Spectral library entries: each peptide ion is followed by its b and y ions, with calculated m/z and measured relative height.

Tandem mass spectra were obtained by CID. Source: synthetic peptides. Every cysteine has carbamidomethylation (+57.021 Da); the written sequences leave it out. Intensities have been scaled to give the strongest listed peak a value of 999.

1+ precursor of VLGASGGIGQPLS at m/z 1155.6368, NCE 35
840.457|999 [b10]
1050.594|689 [b12]
655.377|200 [b8]
943.484|130 [y11]
728.394|70 [y8]
815.426|60 [y9]
712.399|50 [b9]
671.372|40 [y7]
937.510|40 [b11]
542.293|30 [b7]
614.351|20 [y6]
886.463|20 [y10]
444.245|10 [y4]

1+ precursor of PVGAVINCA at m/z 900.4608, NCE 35
537.340|999 [b6]
424.255|789 [b5]
811.413|739 [b8]
325.187|490 [b4]
651.382|440 [b7]
576.281|210 [y5]
704.340|210 [y7]
364.129|130 [y3]
477.213|110 [y4]
254.150|50 [b3]
803.408|40 [y8]
647.318|30 [y6]

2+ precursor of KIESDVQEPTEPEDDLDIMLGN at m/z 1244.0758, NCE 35
929.457|999 [b8]
1558.694|809 [y14]
1231.551|559 [y11]
1256.600|549 [b11]
1149.538|410 [b20(2+)]
1178.049|360 [b21(2+)]
1092.996|230 [b19(2+)]
800.415|180 [b7]
672.356|120 [b6]
1027.476|100 [b18(2+)]
1127.558|100 [b10]
1687.737|90 [y15]
1026.510|60 [b9]
1482.696|60 [b13]
1815.795|60 [y16]
1360.594|50 [y12]
1597.723|50 [b14]
434.207|40 [y4]
913.421|40 [b16(2+)]
970.934|40 [b17(2+)]
1005.456|40 [y9]
1825.834|40 [b16]
1940.861|40 [b17]
547.291|30 [y5]
573.288|30 [b5]
799.365|30 [b14(2+)]
1134.498|30 [y10]
1712.750|30 [b15]
775.402|20 [y7]
890.429|20 [y8]
1353.653|20 [b12]
1461.641|20 [y13]
1914.864|20 [y17]

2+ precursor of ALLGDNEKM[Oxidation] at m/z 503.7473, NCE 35
411.687|999 [y7(2+)]
709.282|609 [y6]
822.366|480 [y7]
185.128|180 [b2]
841.441|180 [b8]
298.213|120 [b3]
652.261|90 [y5]
468.229|80 [y8(2+)]
166.053|70 [y1]
537.234|70 [y4]
355.234|50 [b4]
470.261|50 [b5]
294.148|40 [y2]
423.191|40 [y3]
713.346|30 [b7]
421.224|10 [b8(2+)]